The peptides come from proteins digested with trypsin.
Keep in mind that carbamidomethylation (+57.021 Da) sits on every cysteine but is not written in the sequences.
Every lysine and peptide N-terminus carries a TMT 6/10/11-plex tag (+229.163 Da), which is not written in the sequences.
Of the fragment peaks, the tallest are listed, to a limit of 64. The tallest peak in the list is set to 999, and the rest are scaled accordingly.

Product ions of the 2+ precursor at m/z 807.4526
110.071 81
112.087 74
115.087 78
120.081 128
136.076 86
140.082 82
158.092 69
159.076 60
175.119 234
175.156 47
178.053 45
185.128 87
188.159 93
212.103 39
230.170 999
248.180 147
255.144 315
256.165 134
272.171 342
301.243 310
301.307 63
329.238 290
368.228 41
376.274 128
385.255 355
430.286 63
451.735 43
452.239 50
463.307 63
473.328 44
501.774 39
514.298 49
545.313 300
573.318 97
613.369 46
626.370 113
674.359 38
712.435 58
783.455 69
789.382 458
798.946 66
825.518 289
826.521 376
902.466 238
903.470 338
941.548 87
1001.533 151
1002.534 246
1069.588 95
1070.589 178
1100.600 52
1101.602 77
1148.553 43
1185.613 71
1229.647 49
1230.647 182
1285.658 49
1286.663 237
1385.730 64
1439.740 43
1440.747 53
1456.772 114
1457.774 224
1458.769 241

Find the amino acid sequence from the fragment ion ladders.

The precursor has m/z 807.4526 and charge 2+, which gives a neutral mass of 1612.891 Da.

y series read C-terminus first; origin at water plus a proton (19.018):
y1 175.119: +156.101 = R
y2 272.171: +97.052 = P
y3 385.255: +113.084 = L/I
y4 514.298: +129.043 = E
y5 613.369: +99.071 = V
y6 712.435: +99.066 = V
y7 825.518: +113.083 = L/I
y9 1069.588: +244.070 = a gap, perhaps D + E, or M(+15.99) + P
y11 1285.658: +216.070 = a gap, perhaps D + T, or E + S
Step from the last y ion to MH+: 328.24 = V with the terminal +229.16

b ions: N-terminus first, starting mass one proton (1.007):
b1 329.238: +328.231 = V with the terminal +229.16
b2 430.286: +101.048 = T
b3 545.313: +115.027 = D
b4 674.359: +129.046 = E
b5 789.382: +115.023 = D
b6 902.466: +113.084 = L/I
b7 1001.533: +99.067 = V
b8 1100.600: +99.067 = V
b9 1229.647: +129.047 = E
End of the b ladder to MH+ - H2O: 366.24 = a gap of unknown composition

This spectrum was matched to VTDEDLVVEIPR, which has a computed mass of 1612.887 Da. Telling L from I takes more than these masses.

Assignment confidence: secure, 99%
Labelled peaks: 230.170: whole tag, 789.382: b5, 385.255: y3, 272.171: y2, 255.144: y2-NH3, 301.243: a1, 545.313: b3, 329.238: b1, 825.518: y7, 902.466: b6, 175.119: y1, 1001.533: b7, 1069.588: y9, 112.087: imm. R-NH3, 158.092: y1-NH3, 430.286: b2, 712.435: y6, 1100.600: b8, 514.298: y4, 1229.647: b9, 1285.658: y11, 613.369: y5, 368.228: y3-NH3, 674.359: b4